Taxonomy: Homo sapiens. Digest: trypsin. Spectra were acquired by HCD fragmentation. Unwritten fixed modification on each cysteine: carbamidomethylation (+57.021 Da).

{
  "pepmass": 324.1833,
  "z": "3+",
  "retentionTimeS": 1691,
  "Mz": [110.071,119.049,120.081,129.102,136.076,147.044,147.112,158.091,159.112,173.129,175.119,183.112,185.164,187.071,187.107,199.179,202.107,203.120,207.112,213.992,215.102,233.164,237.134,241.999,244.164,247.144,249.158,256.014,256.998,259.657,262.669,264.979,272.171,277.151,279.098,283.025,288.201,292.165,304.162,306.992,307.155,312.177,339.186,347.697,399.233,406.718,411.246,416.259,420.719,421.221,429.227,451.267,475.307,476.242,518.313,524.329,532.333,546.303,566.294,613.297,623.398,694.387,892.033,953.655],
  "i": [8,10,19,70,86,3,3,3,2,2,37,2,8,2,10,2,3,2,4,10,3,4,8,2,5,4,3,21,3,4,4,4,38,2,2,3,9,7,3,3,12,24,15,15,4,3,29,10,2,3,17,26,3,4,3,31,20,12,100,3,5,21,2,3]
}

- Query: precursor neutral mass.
  The m/z less the proton mass (1.00728), all multiplied by 3, is 969.528 Da.

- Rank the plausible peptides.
  1) IYKDYIR	very high

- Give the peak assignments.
  136.076 -> Y immonium | 158.091 -> y_1-NH3 | 175.119 -> y_1 | 249.158 -> a_2 | 277.151 -> b_2 | 279.098 -> int(DY) | 288.201 -> y_2 | 292.165 -> int(YK) | 339.186 -> y_5-NH3^2 | 347.697 -> y_5^2 | 420.719 -> y_6-NH3^2 | 429.227 -> y_6^2 | 451.267 -> y_3 | 566.294 -> y_4 | 694.387 -> y_5

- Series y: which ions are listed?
  y1, y2, y3, y4, y5 and y6.

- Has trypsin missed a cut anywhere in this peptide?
  It contains 1, located after K3.

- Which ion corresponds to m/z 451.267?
  m/z 451.267 is y_3: the last 3 residues (YIR), charge 1+.

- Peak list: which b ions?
  b2.